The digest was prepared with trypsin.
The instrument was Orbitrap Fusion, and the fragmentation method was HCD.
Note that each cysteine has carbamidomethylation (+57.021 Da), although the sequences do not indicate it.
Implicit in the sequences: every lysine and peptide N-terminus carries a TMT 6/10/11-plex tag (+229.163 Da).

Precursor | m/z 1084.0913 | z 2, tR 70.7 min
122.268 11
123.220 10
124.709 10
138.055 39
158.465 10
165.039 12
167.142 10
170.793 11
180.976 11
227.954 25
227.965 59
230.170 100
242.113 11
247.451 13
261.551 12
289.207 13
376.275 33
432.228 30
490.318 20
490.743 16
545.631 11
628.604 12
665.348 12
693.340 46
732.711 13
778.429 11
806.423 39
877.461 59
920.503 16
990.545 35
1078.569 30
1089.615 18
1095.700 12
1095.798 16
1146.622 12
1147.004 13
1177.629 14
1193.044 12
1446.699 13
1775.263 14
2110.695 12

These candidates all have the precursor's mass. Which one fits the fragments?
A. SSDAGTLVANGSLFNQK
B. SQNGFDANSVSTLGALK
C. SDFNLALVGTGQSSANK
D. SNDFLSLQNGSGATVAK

(C)
Matched b and y fragment ions: 1 for A, 1 for B, 11 for C and 3 for D.

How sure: secure, 99%
Identified fragments: cleaved tag = 230.170, a1 = 289.207, y1 = 376.275, b2 = 432.228, y2 = 490.318, a4 = 665.348, b4 = 693.340, a5 = 778.429, b5 = 806.423, b6 = 877.461, y7 = 920.503, b7 = 990.545, y9 = 1078.569, b8 = 1089.615, y10 = 1177.629